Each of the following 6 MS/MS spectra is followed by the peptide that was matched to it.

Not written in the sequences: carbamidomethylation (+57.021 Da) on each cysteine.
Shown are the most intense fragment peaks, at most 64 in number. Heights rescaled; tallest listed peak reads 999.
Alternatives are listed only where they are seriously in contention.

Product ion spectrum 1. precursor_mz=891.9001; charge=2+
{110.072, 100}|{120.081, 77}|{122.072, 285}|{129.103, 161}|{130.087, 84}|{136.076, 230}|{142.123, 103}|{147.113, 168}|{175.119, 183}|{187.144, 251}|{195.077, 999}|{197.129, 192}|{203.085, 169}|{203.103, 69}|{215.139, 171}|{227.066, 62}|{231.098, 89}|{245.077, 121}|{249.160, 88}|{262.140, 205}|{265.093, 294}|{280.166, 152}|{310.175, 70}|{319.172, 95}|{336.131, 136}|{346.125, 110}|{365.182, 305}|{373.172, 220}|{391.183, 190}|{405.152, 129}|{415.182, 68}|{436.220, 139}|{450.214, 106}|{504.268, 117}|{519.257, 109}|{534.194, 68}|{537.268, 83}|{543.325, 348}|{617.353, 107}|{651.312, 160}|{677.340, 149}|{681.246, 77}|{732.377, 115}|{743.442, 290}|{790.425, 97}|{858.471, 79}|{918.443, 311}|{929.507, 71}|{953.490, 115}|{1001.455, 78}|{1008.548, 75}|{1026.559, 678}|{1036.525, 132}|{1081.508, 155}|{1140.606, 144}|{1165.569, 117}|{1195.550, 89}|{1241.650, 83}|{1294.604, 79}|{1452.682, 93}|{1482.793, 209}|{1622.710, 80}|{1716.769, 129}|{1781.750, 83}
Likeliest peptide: ITEDENYGEDLIEDK (confident)
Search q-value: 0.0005
Protein's organism: Spodoptera frugiperda
What each peak is:
129.103	y1-H2O+
130.087	y1-NH3+
136.076	Y immonium
147.113	y1+
187.144	a2+
197.129	b2-H2O+
215.139	b2+
262.140	y2+
346.125	int TED
373.172	y3-H2O+
391.183	y3+
415.182	int GEDL
504.268	y4+
617.353	y5+
732.377	y6+
918.443	y8+
1081.508	y9+
1195.550	y10+

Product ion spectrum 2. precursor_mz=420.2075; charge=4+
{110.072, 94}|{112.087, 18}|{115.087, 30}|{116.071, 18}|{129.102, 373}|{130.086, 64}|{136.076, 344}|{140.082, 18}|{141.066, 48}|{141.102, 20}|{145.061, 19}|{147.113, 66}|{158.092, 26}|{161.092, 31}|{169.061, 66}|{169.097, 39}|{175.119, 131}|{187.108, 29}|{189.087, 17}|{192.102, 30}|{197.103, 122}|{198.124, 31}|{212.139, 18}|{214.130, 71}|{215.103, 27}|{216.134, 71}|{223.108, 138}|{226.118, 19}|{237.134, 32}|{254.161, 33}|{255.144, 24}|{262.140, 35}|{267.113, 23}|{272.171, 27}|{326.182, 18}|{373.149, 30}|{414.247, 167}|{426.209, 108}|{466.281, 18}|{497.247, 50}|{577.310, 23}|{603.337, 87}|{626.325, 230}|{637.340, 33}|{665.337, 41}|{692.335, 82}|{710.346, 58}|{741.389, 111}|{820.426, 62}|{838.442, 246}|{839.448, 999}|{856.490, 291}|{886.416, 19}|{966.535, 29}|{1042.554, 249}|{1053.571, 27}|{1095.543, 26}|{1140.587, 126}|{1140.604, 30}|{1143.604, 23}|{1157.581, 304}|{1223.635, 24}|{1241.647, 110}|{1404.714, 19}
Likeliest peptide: EGSYTSSKPPRPEDK (confident)
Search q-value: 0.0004
What each peak is:
112.087	R-NH3 immonium
129.102	y1-H2O+
130.086	y1-NH3+
136.076	Y immonium
147.113	y1+
169.061	b2-H2O+
262.140	y2+
577.310	int PPRPE
626.325	y5-H2O+
692.335	int PPRPED
741.389	y6+
820.426	y7-H2O+
838.442	y7+
966.535	y8+
1053.571	y9+
1140.604	y10+
1223.635	y11-H2O+
1241.647	y11+
1404.714	y12+

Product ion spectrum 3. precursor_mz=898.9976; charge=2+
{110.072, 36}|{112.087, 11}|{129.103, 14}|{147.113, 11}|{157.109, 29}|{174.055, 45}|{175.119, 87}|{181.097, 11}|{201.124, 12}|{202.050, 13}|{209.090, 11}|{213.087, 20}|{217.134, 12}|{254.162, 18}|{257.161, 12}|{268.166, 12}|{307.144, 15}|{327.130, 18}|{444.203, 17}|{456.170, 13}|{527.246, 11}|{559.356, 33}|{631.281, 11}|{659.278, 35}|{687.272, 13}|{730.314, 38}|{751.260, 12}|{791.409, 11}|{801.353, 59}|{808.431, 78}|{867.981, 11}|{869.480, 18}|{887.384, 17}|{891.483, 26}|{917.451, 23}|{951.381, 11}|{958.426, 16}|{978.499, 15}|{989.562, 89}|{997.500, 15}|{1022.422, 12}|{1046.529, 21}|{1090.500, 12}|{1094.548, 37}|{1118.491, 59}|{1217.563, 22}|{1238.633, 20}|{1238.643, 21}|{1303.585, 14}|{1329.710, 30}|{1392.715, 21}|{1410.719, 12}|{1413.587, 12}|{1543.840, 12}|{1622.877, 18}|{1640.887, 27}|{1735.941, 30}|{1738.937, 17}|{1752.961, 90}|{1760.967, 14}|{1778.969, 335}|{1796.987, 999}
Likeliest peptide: RPLTPQDSTIEATLVR (probable)
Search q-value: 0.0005
What each peak is:
112.087	R-NH3 immonium
157.109	y1-H2O+
175.119	y1+
254.162	b2+
257.161	y2-NH3+
559.356	y5+
791.409	b7-NH3+
808.431	b7+
978.499	b9-H2O+
989.562	y9+
1238.633	b11+
1329.710	y12+
1392.715	b13-H2O+
1410.719	b13+
1543.840	y14+
1622.877	b15+
1640.887	y15+
1796.987	precursor+

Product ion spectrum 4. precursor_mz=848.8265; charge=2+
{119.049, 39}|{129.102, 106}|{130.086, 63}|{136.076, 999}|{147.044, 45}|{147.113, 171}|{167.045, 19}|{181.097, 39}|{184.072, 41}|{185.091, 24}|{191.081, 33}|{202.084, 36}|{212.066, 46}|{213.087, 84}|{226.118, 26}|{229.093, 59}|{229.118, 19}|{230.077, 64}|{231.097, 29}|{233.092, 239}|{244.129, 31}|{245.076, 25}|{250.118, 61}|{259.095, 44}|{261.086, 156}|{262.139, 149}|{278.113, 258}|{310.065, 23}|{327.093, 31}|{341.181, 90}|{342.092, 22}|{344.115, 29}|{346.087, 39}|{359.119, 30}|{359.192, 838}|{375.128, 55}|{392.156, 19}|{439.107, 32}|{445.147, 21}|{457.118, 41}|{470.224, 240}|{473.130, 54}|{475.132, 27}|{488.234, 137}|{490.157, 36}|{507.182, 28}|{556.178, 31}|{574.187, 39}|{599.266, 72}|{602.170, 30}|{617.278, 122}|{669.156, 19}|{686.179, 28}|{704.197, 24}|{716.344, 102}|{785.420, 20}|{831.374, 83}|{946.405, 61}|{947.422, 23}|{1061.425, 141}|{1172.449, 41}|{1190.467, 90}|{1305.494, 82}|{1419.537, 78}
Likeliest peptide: YNNDEDDDVEEPDK (confident)
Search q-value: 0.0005
Protein's organism: Spodoptera frugiperda
What each peak is:
129.102	y1-H2O+
130.086	y1-NH3+
136.076	Y immonium
147.113	y1+
185.091	int PD-CO
202.084	int ND-CO
213.087	int PD
229.093	int NN
229.118	int VE
230.077	int ND
244.129	y2-H2O+
245.076	int DE
250.118	a2+
261.086	b2-NH3+
262.139	y2+
278.113	b2+
341.181	y3-H2O+
346.087	int DDD
359.119	int NDE
359.192	y3+
375.128	b3-NH3+
392.156	b3+
470.224	y4-H2O+
475.132	int DEDD
488.234	y4+
490.157	b4-NH3+
507.182	b4+
599.266	y5-H2O+
617.278	y5+
716.344	y6+
831.374	y7+
946.405	y8+
1061.425	y9+
1172.449	y10-H2O+
1190.467	y10+
1305.494	y11+
1419.537	y12+

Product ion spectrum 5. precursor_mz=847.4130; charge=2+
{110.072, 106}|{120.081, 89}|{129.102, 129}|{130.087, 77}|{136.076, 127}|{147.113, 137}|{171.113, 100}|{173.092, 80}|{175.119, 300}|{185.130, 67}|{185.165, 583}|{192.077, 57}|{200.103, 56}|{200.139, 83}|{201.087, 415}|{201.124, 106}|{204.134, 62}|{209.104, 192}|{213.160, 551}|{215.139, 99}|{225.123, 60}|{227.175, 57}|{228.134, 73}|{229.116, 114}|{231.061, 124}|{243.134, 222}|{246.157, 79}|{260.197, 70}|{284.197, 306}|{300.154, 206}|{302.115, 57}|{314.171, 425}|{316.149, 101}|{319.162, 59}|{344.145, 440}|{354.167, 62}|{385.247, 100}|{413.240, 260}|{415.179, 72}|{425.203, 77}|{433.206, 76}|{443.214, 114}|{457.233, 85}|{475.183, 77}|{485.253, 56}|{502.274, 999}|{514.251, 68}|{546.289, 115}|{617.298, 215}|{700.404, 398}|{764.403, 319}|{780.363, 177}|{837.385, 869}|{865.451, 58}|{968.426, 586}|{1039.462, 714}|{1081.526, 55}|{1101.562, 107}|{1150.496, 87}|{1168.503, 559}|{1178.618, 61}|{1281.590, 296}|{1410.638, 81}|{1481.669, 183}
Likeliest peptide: LVAELEAMGYDGAQAR (confident)
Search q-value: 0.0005
Protein's organism: Spodoptera frugiperda
What each peak is:
136.076	Y immonium
171.113	int VA
173.092	int AE-CO
175.119	y1+
185.165	a2+
200.103	int AQ
201.087	int AE
213.160	b2+
215.139	int EL-CO
225.123	int EL-H2O
243.134	int EL
246.157	y2+
284.197	b3+
300.154	int VAE
314.171	int AEL
385.247	a4+
413.240	b4+
443.214	int AELE
502.274	y5+
617.298	y6+
780.363	y7+
837.385	y8+
968.426	y9+
1039.462	y10+
1150.496	y11-H2O+
1168.503	y11+
1281.590	y12+
1410.638	y13+
1481.669	y14+

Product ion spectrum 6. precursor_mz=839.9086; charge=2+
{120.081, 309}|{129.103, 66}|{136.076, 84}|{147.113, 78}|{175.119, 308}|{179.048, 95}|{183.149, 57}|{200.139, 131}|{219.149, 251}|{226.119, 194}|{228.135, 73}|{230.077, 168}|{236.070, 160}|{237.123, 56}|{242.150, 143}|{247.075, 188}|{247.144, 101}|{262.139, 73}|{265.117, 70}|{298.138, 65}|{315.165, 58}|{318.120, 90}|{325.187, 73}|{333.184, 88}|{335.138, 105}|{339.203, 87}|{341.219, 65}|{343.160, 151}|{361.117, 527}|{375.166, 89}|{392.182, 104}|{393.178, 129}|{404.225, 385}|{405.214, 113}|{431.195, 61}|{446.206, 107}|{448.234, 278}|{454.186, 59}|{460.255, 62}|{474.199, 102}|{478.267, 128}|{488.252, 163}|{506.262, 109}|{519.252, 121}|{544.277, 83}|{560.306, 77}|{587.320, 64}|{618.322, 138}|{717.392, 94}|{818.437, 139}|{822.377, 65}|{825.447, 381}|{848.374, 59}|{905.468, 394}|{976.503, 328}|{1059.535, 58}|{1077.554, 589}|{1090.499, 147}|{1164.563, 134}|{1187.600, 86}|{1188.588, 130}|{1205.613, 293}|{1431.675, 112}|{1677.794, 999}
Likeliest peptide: MDNLQTASTVVDASAR (confident)
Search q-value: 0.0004
What each peak is:
175.119	y1+
247.075	b2+
343.160	int DNL
361.117	b3+
404.225	y4+
446.206	a4+
474.199	b4+
519.252	y5+
618.322	y6+
717.392	y7+
818.437	y8+
905.468	y9+
976.503	y10+
1059.535	y11-H2O+
1077.554	y11+
1187.600	y12-H2O+
1188.588	y12-NH3+
1205.613	y12+

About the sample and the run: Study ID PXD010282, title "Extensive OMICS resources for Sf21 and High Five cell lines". The study's record names Spodoptera frugiperda and Trichoplusia ni. Peptides were generated by digestion with trypsin. Where isotope peaks gave a fragment's charge, it was converted to its singly charged m/z.